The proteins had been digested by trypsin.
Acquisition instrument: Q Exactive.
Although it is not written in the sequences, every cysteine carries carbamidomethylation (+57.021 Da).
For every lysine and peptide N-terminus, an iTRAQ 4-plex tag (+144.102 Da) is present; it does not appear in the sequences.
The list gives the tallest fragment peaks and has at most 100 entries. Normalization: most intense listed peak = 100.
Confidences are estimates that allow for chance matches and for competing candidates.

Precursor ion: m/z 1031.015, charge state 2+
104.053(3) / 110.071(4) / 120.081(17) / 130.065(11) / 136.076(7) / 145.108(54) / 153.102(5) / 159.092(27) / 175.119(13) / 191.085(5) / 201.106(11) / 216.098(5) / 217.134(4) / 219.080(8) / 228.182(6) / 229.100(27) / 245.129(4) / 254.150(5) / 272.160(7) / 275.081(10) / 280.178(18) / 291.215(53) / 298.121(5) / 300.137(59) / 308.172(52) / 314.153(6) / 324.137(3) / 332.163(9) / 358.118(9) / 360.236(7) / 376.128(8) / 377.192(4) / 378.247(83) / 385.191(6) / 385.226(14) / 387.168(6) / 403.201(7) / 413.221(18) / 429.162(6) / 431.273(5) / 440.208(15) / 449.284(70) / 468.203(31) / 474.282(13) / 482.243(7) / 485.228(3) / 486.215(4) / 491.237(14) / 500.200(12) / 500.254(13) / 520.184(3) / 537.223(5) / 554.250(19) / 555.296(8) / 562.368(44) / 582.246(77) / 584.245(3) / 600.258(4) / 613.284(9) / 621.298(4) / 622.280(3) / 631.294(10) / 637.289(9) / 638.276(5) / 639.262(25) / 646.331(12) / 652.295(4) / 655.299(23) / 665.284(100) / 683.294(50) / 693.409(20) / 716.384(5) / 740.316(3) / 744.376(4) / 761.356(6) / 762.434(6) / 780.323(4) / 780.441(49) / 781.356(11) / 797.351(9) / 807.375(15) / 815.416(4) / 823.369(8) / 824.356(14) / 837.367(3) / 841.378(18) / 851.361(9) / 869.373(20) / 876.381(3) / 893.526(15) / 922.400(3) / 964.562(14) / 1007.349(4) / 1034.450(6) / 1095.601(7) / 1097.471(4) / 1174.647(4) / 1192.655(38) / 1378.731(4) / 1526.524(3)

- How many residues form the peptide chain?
  A total of 15 residues.

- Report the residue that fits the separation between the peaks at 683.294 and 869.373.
  Observed difference: 186.079. Matching residue: tryptophan (W). Residue mass: 186.079.

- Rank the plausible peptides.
  YCNTWPMAISMLASK - confident

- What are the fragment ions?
  665.284 is b4-H2O+, 378.247 is y2+, 582.246 is b3+, 449.284 is y3+, 300.137 is internal-PMA, 145.108 is whole tag, 291.215 is y1+, 308.172 is b1+, 683.294 is b4+, 780.441 is y6+, 562.368 is y4+, 1192.655 is y10+, 468.203 is b2+, 159.092 is Imm-W, 229.100 is internal-PM, 655.299 is a4+, 869.373 is b5+, 693.409 is y5+, 554.250 is a3+, 413.221 is internal-PMAI, 841.378 is a5+, 280.178 is a1+, 893.526 is y7+, 440.208 is a2+, 964.562 is y8+, 500.254 is internal-PMAIS, 201.106 is internal-PM-CO, 631.294 is internal-PMAISM, 275.081 is internal-CN, 358.118 is internal-CNT-H2O, 332.163 is internal-ISM, 851.361 is b5-H2O+, 219.080 is internal-SM, 376.128 is internal-CNT, 403.201 is internal-MAIS, 1095.601 is y9+, 272.160 is internal-AIS, 360.236 is y2-H2O+, 136.076 is Imm-Y, 314.153 is internal-ISM-H2O, 762.434 is y6-H2O+, 431.273 is y3-H2O+, 216.098 is internal-NT, 191.085 is internal-SM-CO, 254.150 is internal-AIS-H2O, 1174.647 is y10-H2O+, 486.215 is internal-WPMA, 1378.731 is y11+, 1097.471 is b7+, 104.053 is Imm-M

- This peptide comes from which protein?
  Sorbitol dehydrogenase (Sord, Q64442), residues 300 to 314.

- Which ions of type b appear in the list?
  b1, b2, b3, b4, b5 and b7.

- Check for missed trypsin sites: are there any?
  Zero.